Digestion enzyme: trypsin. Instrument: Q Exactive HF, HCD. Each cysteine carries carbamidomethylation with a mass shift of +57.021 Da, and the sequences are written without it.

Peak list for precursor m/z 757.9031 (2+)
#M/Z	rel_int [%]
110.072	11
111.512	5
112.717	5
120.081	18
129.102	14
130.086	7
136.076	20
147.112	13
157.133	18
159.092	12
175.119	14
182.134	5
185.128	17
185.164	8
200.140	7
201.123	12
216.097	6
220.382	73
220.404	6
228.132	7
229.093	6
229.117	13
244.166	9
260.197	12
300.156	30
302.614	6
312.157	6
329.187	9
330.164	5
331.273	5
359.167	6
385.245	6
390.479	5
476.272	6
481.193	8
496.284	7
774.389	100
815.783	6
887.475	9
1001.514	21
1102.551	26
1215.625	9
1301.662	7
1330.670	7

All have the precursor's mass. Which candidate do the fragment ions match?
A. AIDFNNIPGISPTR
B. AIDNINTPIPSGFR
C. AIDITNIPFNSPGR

(C)

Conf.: very high
Annotation: {"y1 +R": 175.119, "y3 +PG": 329.187, "y7": 774.389, "y8 +I": 887.475, "y9 +N": 1001.514, "y10 +T": 1102.551, "y11 +I": 1215.625, "y12 +D": 1330.670, "b2 +AI": 185.128, "b3 +D": 300.156, "b5-H2O": 496.284, "a2": 157.133, "int NI-CO": 200.140, "int ID-CO": 201.123, "int TN": 216.097, "int NI": 228.132, "int ID": 229.117, "int DIT-H2O": 312.157, "int DIT": 330.164, "F immonium": 120.081}